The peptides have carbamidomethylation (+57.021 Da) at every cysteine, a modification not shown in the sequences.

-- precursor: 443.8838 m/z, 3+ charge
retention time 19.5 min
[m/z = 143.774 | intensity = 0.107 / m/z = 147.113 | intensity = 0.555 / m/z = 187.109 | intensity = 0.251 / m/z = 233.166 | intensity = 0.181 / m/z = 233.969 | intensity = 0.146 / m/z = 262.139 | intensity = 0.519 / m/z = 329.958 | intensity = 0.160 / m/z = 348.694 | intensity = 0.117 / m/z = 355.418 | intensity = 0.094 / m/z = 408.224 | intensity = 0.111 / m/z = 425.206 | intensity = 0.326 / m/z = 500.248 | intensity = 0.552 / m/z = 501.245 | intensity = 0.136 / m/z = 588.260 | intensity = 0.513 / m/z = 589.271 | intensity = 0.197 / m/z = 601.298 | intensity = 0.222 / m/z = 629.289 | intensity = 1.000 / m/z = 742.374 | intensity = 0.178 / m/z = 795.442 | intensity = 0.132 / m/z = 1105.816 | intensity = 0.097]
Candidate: IRDDEIYYDK [high, 99%]
Mods: none; Monoisotopic mass: 1328.6248 Da; Mass error: +3.5 ppm; Precursor neutral mass: 1328.630 Da
Fragment matches:
147.113: y1
262.139: y2
425.206: y3
500.248: b4
588.260: y4
601.298: a5
629.289: b5
742.374: b6

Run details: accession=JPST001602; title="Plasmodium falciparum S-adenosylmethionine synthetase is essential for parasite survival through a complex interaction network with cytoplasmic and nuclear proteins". The sample: organism: Plasmodium falciparum; strain: NF54; extract: streptavidin pull-down of biotinylated proteins; method: nanoLC-MS/MS Orbitrap Exploris 480 DDA positive mode. Digestion enzyme: trypsin. Which fragmentation method? HCD.